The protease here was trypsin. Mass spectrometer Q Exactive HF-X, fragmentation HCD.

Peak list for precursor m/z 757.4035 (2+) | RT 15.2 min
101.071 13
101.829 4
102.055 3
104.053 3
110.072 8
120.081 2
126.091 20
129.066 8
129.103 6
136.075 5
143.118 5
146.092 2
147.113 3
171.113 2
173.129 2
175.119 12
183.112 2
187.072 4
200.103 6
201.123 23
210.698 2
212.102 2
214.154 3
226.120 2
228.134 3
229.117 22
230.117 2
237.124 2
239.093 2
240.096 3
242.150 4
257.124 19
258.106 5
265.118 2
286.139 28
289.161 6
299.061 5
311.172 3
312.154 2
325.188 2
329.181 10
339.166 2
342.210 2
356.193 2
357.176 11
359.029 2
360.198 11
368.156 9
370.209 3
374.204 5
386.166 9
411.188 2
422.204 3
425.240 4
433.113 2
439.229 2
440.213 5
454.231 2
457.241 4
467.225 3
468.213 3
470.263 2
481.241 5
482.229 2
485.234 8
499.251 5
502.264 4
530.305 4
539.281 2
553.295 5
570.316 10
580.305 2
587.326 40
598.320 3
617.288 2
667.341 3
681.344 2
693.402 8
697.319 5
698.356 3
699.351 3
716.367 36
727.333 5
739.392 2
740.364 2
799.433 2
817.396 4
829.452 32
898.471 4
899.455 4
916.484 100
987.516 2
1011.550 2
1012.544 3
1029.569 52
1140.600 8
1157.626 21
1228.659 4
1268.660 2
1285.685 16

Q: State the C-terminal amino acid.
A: Arginine (R).

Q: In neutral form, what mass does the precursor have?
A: 1512.792 Da, found by subtracting 1.00728 from the m/z and multiplying the difference by 2.

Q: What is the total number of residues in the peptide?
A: Length: 14 residues.

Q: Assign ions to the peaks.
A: {"175.119": "y1", "289.161": "y2", "360.198": "y3", "530.305": "y4", "587.326": "y5", "716.367": "y6", "829.452": "y7", "916.484": "y8", "1029.569": "y9", "1157.626": "y10", "1228.659": "y11", "1285.685": "y12", "229.117": "b2", "286.139": "b3", "357.176": "b4", "485.234": "b5", "598.320": "b6", "698.356": "y6-H2O", "898.471": "y8-H2O", "899.455": "y8-NH3", "1011.550": "y9-H2O", "1012.544": "y9-NH3", "1140.600": "y10-NH3", "570.316": "y10-H2O²⁺", "1268.660": "y12-NH3", "339.166": "b4-H2O", "467.225": "b5-H2O", "468.213": "b5-NH3", "580.305": "b6-H2O", "667.341": "b7-H2O", "201.123": "a2", "329.181": "a4", "457.241": "a5", "129.066": "int. GA", "187.072": "int. EG", "200.103": "int. AQ", "214.154": "int. QL-CO", "228.134": "int. GK(ac)", "240.096": "int. EGA-H2O", "242.150": "int. QL", "257.124": "int. GAQ", "258.106": "int. EGA", "356.193": "int. K(ac)AN", "370.209": "int. GAQL", "386.166": "int. EGAQ", "470.263": "int. LEGK(ac)", "101.071": "Q immonium", "102.055": "E immonium", "126.091": "K(ac)-NH3 immonium", "143.118": "K(ac) immonium"}

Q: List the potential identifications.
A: VEGAQLSLEGK(ac)ANR [0.99]